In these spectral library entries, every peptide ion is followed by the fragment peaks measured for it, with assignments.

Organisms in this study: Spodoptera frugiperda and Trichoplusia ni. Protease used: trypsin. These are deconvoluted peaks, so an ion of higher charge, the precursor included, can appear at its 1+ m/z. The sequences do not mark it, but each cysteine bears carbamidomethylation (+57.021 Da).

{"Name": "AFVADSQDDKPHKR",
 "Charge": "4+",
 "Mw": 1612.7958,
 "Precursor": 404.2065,
 "peaks": {"120.0809": [100, "imm(F)"],"129.1026": 35,"136.0753": 8,"141.0652": 5,"143.1179": [17, "int VA-CO"],"147.1134": 5,"156.4002": 3,"159.0767": [4, "int AD-CO"],"164.9603": 4,"171.1130": [7, "int VA"],"173.1289": 8,"175.1191": [35, "y1+"],"178.1061": 4,"178.2352": 19,"187.0714": [8, "int AD"],"191.1182": [75, "a2+"],"203.0661": [6, "int DS"],"216.0969": [7, "int SQ"],"219.1129": [27, "b2+"],"219.1487": 16,"226.1182": 4,"244.1655": 18,"247.1072": 21,"274.1010": [4, "int ADS"],"286.1346": 5,"287.1320": 7,"303.2141": [14, "y2+"],"331.1273": [5, "int DSQ"],"333.2135": [8, "y5++"],"353.3891": 5,"353.8680": 4,"368.1452": 5,"390.7269": [6, "y6++"],"421.9945": 20,"436.1994": 5,"440.2740": [9, "y3+"],"448.2414": [5, "y7++"],"506.7274": 15,"512.2762": [7, "y8++"],"527.2894": 5,"537.3257": [92, "y4+"],"538.1619": 5,"547.2774": [5, "y9-NH3++"],"555.7886": [38, "y9++"],"573.2556": 8,"574.2650": 9,"575.2463": 6,"578.1630": 4,"584.2175": 5,"596.2891": 5,"640.3060": [9, "y11-NH3++"],"665.2953": 5,"665.4188": [37, "y5+"],"751.3716": 7,"780.4493": [6, "y6+"],"806.4982": 13,"895.4744": [20, "y7+"],"1006.5156": [12, "y8-NH3+"],"1057.5189": 12,"1111.5594": 28,"1207.5809": [12, "y10-H2O+"],"1225.5928": [44, "y10+"],"1296.6321": [50, "y11+"]}}
Chance of being right: 0.99

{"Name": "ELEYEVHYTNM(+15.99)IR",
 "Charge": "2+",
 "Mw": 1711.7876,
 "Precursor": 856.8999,
 "peaks": {"121.2950": 8,"215.1404": [42, "a2+"],"279.3326": 12,"293.1141": 20,"294.8045": 12,"314.5338": 12,"372.1751": [15, "b3+"],"624.5697": 14,"639.3137": 17,"641.7952": 13,"664.2755": 15,"750.4077": 19,"813.3959": [46, "y6+"],"814.4137": 14,"824.9101": 20,"825.4316": 13,"886.4568": [100, "y7-CH4SO+"],"950.4543": [48, "y7+"],"952.4633": 13,"985.5206": [27, "y8-CH4SO+"],"1114.5684": [21, "y9-CH4SO+"],"1164.5231": [15, "b9+"],"1178.5667": [16, "y9+"],"1553.7242": 16}}
Chance of being right: 0.99

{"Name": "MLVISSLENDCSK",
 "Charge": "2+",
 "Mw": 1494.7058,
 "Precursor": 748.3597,
 "peaks": {"120.0810": 10,"129.1021": [8, "y1-H2O+"],"130.0201": 4,"136.0755": 7,"157.8699": 4,"168.2206": 4,"172.1160": 5,"173.3655": 4,"175.1191": 8,"178.2331": 28,"185.1642": [10, "int LV-CO"],"213.1599": [8, "int LV"],"217.1370": [64, "a2+"],"243.1325": [6, "int LE"],"245.1321": [60, "b2+"],"318.6468": 6,"344.2005": [34, "b3+"],"394.1729": [9, "y3+"],"395.0712": 5,"418.1285": 7,"474.2337": 10,"502.2327": 7,"559.2941": 6,"569.7927": 35,"571.5456": 5,"597.3002": 6,"623.2462": [8, "y5+"],"626.5497": 5,"752.2906": [22, "y6+"],"813.4349": 8,"834.4081": 6,"835.4098": 10,"865.3680": [17, "y7+"],"870.8394": 5,"952.3973": [30, "y8+"],"977.5329": 8,"1039.4415": [100, "y9+"],"1074.5797": 42,"1152.5159": [57, "y10+"],"1192.5839": 6,"1251.5883": [20, "y11+"],"1492.1097": 6}}
Chance of being right: 0.99

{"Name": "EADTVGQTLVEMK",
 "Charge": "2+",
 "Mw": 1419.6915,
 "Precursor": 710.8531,
 "peaks": {"129.1021": [3, "y1-H2O+"],"130.0860": [2, "y1-NH3+"],"147.1129": [5, "y1+"],"155.0820": 5,"173.0924": [11, "a2+"],"173.1287": [4, "int TV-CO"],"183.0767": [9, "b2-H2O+"],"186.0870": [2, "int GQ"],"189.0874": [4, "int DT-CO"],"199.0720": [5, "int DT-H2O"],"201.0875": [4, "b2+"],"201.1234": [2, "int TV"],"217.0821": [7, "int DT"],"229.1179": [4, "int VE"],"269.1238": [2, "int GQT-H2O"],"270.1085": 5,"278.1536": [12, "y2+"],"285.1541": [2, "int VGQ"],"287.1354": [4, "int GQT"],"288.1196": [2, "a3+"],"298.1029": [10, "b3-H2O+"],"298.1404": 3,"314.2076": [2, "int TLV"],"316.1144": [6, "b3+"],"353.1466": 2,"355.1241": 2,"363.1292": 3,"369.1753": 2,"371.1548": 3,"381.1410": 23,"382.2084": 4,"389.1853": [13, "y3-H2O+"],"399.1516": [29, "b4-H2O+"],"400.2194": [3, "int GQTL"],"407.1958": [13, "y3+"],"417.1623": [9, "b4+"],"443.2507": [2, "int TLVE"],"452.2157": 7,"453.2076": 2,"454.2667": 2,"470.2208": 6,"471.2939": 2,"480.2087": 4,"481.2795": 3,"488.2369": 2,"498.2204": [6, "b5-H2O+"],"499.2888": 4,"506.2644": [12, "y4+"],"610.3237": 3,"611.3156": 2,"619.3478": [6, "y5+"],"628.3333": 4,"720.3986": [17, "y6+"],"759.3752": 2,"784.3467": [2, "b8-H2O+"],"831.4360": [3, "y7-NH3+"],"848.4520": [6, "y7+"],"849.4662": 3,"887.4661": [4, "y8-H2O+"],"888.4549": [5, "y8-NH3+"],"905.4772": [100, "y8+"],"1004.5463": [24, "y9+"],"1105.5923": [11, "y10+"],"1220.6212": [14, "y11+"]}}
Chance of being right: 0.99

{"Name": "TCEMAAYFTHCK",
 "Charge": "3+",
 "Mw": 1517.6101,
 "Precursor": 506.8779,
 "peaks": {"120.0808": [27, "imm(F)"],"129.1021": [11, "y1-H2O+"],"133.0434": [3, "imm(C(cam))"],"136.0758": [33, "imm(Y)"],"147.1122": [4, "y1+"],"147.3861": 3,"147.4227": 4,"149.0445": 4,"151.0416": 3,"175.1189": 6,"185.0565": 3,"185.0923": 4,"203.0665": 3,"203.0862": 3,"227.0489": 3,"231.0619": 4,"231.1133": 41,"233.0968": 4,"249.1237": 34,"259.1077": 33,"262.0862": [16, "b2+"],"272.1726": 4,"283.0490": 9,"290.0799": 10,"300.0626": 9,"301.0600": 22,"307.1446": [20, "y2+"],"314.1171": [11, "int EMA-H2O"],"332.1265": [4, "int EMA"],"361.6731": 4,"365.2232": 3,"374.1344": 27,"378.1314": 6,"391.1267": [5, "b3+"],"399.7412": 4,"418.0382": 14,"428.1982": [3, "y6++"],"429.2408": 7,"429.7484": 4,"440.2365": 3,"443.1483": 4,"444.2014": [23, "y3+"],"450.7117": 6,"499.2366": [11, "y8++"],"499.7315": 4,"522.1673": [3, "b4+"],"545.2539": [23, "y4+"],"564.7537": [3, "y9++"],"565.2444": 4,"593.2141": [4, "b5+"],"692.3201": [47, "y5+"],"704.3348": 4,"719.4204": 4,"720.4239": 17,"855.3780": [25, "y6+"],"885.4033": 21,"885.4160": 27,"926.4186": [24, "y7+"],"975.5412": 10,"995.4788": 48,"997.4537": [21, "y8+"],"998.4726": 8,"1013.4972": 100,"1128.4930": [6, "y9+"]}}
Chance of being right: 0.99

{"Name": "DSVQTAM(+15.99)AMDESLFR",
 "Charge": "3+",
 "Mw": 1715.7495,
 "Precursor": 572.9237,
 "peaks": {"120.0810": [17, "imm(F)"],"130.0493": 2,"147.1126": 2,"173.0568": 3,"175.0712": [8, "a2+"],"175.0878": 2,"175.1186": [6, "y1+"],"191.0838": [2, "int AM(+15.99)-CO"],"201.0876": 8,"203.0661": [6, "b2+"],"212.1029": 4,"219.0791": [5, "int AM(+15.99)"],"219.1128": 4,"228.1346": [4, "int VQ"],"245.0765": [1, "int DE"],"247.0750": [2, "int MD"],"256.1300": 2,"284.1250": [12, "b3-H2O+"],"286.1401": 3,"302.1359": [1, "b3+"],"305.1595": [2, "y2-NH3+"],"320.1260": [2, "int TAM(+15.99)"],"322.1876": [8, "y2+"],"348.1553": 2,"350.1237": 1,"372.1922": 19,"430.1933": [4, "b4+"],"431.1624": 4,"435.2687": [10, "y3+"],"438.1983": 2,"448.1882": [2, "int QTAM(+15.99)"],"502.1954": 2,"513.2286": [2, "b5-H2O+"],"522.3033": [31, "y4+"],"526.2517": 2,"531.2391": [4, "b5+"],"541.7642": 2,"555.3122": 5,"561.7690": 2,"584.2693": [8, "b6-H2O+"],"602.2816": [7, "b6+"],"633.3347": [4, "y5-H2O+"],"651.3467": [35, "y5+"],"699.3152": [6, "y12-H2O++"],"731.3054": [5, "b7-H2O+"],"744.3978": 5,"745.3932": 5,"748.3642": [8, "y6-H2O+"],"749.3145": [8, "b7+"],"749.3264": 6,"766.3739": [100, "y6+"],"775.3413": 2,"802.3441": [5, "b8-H2O+"],"820.3518": [5, "b8+"],"877.4282": 2,"897.4131": [33, "y7+"],"950.4527": 2,"968.4512": [38, "y8+"],"1048.5968": 1,"1051.4847": [2, "y9-CH4SO+"],"1115.4789": [3, "y9+"],"1122.5276": [2, "y10-CH4SO+"],"1223.5822": 2,"1334.6130": 7}}
Chance of being right: 0.99